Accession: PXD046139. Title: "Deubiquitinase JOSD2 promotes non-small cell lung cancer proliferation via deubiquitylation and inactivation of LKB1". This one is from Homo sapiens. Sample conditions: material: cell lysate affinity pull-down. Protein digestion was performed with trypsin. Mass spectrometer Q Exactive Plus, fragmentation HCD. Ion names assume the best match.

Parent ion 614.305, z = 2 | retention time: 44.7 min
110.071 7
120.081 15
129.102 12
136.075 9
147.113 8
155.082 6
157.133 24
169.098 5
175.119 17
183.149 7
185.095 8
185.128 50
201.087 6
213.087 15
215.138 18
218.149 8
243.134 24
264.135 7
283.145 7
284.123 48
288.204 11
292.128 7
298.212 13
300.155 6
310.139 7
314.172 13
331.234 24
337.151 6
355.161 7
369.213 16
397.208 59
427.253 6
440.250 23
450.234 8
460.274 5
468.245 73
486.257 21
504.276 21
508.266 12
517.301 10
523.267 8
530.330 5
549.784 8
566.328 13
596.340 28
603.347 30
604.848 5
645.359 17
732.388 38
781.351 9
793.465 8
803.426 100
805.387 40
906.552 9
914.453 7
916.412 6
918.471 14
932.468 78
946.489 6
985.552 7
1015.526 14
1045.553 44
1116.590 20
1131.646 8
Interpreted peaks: 175.12 y1; 288.20 y2; 530.33 y4; 645.36 y5; 805.39 y6; 918.47 y7; 1015.53 y8; 508.27 y8(2+); 213.09 b2; 310.14 b3; 292.13 b3-H2O
Ranking:
1. (+26)-EGPLC(cam)DELIR (0.75)
Precursor neutral mass: 1226.595 Da